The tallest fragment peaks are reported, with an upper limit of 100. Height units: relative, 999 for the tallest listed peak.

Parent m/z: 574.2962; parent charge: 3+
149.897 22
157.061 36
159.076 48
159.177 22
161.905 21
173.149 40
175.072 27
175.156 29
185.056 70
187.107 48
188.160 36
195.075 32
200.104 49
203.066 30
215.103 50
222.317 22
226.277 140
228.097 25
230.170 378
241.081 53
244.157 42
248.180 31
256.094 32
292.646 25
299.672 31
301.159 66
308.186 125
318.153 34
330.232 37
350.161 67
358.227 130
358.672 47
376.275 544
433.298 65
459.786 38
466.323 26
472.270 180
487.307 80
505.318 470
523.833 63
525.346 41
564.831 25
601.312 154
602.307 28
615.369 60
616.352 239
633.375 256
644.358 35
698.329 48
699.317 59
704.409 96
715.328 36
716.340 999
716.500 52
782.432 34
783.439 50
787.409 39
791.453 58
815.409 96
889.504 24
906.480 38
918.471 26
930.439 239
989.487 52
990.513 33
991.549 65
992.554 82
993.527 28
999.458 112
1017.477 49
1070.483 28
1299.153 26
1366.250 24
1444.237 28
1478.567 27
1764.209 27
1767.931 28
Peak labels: y1 = 376.275, y2 = 505.318, y3 = 633.375, y4 = 704.409, y5 = 791.453, y6 = 906.480, b1 = 358.227, b2 = 472.270, b3 = 601.312, b4 = 716.340, b5 = 815.409, b6 = 930.439, b7 = 1017.477, y2-H2O = 487.307, y2-H2O(2+) = 244.157, y3-H2O = 615.369, y3-NH3 = 616.352, y3-H2O(2+) = 308.186, b4-H2O = 698.329, b4-NH3 = 699.317, b7-H2O = 999.458, b8-H2O = 1070.483, a1 = 330.232, a5 = 787.409, int. SA = 159.076, int. DS-CO = 175.072, int. DS-H2O = 185.056, int. DV-CO = 187.107, int. AQ = 200.104, int. DS = 203.066, int. DV = 215.103, cleaved tag = 230.170
Candidates, best first:
* [+229.1629]-QNEDVDSAQEK[+229.1629] (99%)
Theoretical neutral mass: 1719.8681 Da; Intensity explained: 73%; Bond coverage: 10 of 10; Species: Homo sapiens

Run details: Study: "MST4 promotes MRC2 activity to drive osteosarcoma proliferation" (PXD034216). Material from Homo sapiens was analysed. Experimental condition: strain: SaOS-2; material: osteosarcoma cells; tmt mix: MST4 overexpression and empty vector control, three replicates each. Digestion: trypsin. MS2 spectra: HCD, acquired on Orbitrap Fusion.